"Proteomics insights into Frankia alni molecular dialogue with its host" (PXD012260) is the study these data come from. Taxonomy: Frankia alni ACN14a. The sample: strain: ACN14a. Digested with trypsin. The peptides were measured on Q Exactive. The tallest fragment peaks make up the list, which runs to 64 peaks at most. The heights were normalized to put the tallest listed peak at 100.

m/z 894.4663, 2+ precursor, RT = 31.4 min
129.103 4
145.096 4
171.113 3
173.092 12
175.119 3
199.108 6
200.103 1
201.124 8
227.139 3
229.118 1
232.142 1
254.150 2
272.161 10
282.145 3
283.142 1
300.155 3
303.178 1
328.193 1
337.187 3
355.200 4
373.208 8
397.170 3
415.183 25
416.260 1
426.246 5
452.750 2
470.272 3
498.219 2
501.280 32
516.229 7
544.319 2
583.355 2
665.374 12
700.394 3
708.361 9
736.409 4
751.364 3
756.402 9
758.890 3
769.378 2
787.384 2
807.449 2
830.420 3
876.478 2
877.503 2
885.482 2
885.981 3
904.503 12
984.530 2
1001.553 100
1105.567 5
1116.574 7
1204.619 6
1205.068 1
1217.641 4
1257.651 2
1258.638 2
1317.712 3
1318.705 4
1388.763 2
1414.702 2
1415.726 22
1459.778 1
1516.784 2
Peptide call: TAVTPTTDPPAAPAAPGPR
Est. probability: 0.99
Modifications: none
Mass error: -1.9 ppm
Share of listed intensity explained: 77%
Bonds covered: 12 of 18
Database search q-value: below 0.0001
Organism: Frankia alni
Explained peaks:
y11 1001.553
y11(2+) 501.280
int PTTD 415.183
y15 1415.726
y7 665.374
y10 904.503
b2 173.092
b3 272.161
y15(2+) 708.361
b4 373.208
int VT 201.124
y12 1116.574
int TP 199.108
y4 426.246
b4-H2O 355.200
y13 1217.641
y8 736.409
a2 145.096
y16(2+) 758.890
int TPT-H2O 282.145
y1 175.119
int AV 171.113
int TPT 300.155
int PPAA 337.187
y11-NH3 984.530
y10(2+) 452.750
y9 807.449
b8-H2O 769.378
b3-H2O 254.150
b8 787.384